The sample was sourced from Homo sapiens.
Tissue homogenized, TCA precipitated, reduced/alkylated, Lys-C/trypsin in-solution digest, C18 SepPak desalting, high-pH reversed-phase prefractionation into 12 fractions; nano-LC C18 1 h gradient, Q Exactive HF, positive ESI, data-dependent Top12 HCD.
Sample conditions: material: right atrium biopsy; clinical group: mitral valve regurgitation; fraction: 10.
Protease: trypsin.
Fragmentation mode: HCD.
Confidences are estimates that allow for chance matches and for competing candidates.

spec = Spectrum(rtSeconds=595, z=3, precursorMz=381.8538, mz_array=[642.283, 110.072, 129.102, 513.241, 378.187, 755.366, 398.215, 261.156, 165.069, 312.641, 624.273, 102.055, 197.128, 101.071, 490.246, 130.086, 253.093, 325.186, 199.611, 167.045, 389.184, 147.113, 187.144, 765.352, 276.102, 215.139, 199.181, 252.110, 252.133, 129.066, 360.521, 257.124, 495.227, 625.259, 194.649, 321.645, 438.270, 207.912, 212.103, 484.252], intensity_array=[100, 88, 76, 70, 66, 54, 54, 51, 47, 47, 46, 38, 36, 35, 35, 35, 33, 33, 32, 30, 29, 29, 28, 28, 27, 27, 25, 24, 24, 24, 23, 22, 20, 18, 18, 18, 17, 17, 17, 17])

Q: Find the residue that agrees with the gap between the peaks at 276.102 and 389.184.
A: Observed 113.082, residue mass 113.084, matched to leucine or isoleucine (L/I).

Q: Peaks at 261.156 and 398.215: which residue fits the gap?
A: Gap of 137.059 observed, consistent with residue mass 137.059 for histidine (H).

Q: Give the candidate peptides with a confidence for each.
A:
1) M[Oxidation]QILEDHNK, probability 99%

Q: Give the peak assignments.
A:
  101.071 Q immonium
  102.055 E immonium
  110.072 H immonium
  129.102 y1-H2O
  130.086 y1-NH3
  147.113 y1
  199.611 y3^2
  212.103 b2-CH4SO
  252.110 int(HN)
  253.093 int(DH)
  257.124 y4^2
  261.156 y2
  276.102 b2
  312.641 y5-H2O^2
  321.645 y5^2
  325.186 b3-CH4SO
  360.521 p-CH4SO^3
  378.187 y6^2
  389.184 b3
  398.215 y3
  438.270 b4-CH4SO
  490.246 y8-NH3^2
  495.227 y4-H2O
  513.241 y4
  624.273 y5-H2O
  625.259 y5-NH3
  642.283 y5
  755.366 y6

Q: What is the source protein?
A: Dystrophin (DMD, P11532), residues 3576 to 3584; it is shared, with other genes numbering 2.

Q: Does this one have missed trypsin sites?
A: No missed cleavages.

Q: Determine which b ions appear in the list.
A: b2 and b3.

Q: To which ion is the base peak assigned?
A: The annotation at m/z 642.283 is y5, which stands for the last 5 residues (EDHNK), charge 1+.